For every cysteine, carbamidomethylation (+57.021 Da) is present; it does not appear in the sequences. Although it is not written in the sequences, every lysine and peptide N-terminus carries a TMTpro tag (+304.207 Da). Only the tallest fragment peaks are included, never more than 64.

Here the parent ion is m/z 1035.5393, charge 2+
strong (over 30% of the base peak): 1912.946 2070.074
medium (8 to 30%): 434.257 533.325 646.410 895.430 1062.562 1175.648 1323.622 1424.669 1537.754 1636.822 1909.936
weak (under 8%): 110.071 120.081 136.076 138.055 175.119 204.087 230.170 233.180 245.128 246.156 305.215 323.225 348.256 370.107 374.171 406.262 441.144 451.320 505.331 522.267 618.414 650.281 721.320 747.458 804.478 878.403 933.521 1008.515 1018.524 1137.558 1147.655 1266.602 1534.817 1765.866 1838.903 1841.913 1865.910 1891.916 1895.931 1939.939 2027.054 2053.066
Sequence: EVLTGEEIPFEFEAR (prob. 0.99)
Mods: only the fixed ones; Molecular formula: C88[13C]7H145N19[15N]2O30; Theoretical neutral mass: 2069.0642 Da; Error: -0.1 ppm; Bond coverage: 11 of 14; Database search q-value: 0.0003
Peak assignments:
120.081: imm. F
175.119: y1
245.128: int. PF
246.156: y2
305.215: tag ion
374.171: int. PFE
406.262: a1
434.257: b1
505.331: a2
522.267: y4
533.325: b2
618.414: a3
646.410: b3
650.281: int. PFEFE
721.320: int. PFEFEA
747.458: b4
804.478: b5
878.403: y7-NH3
895.430: y7
933.521: b6
1008.515: y8
1062.562: b7
1137.558: y9
1147.655: a8
1175.648: b8
1266.602: y10
1323.622: y11
1424.669: y12
1537.754: y13
1636.822: y14
2070.074: prec

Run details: Organism(s): Rattus norvegicus. Recorded for this sample: material: hippocampus; time: aged (70 weeks old at start); tmt mix: ethanol gavage and water gavage rats; fraction: 13. Cleavage enzyme: trypsin. Note that the instrument was Q Exactive HF.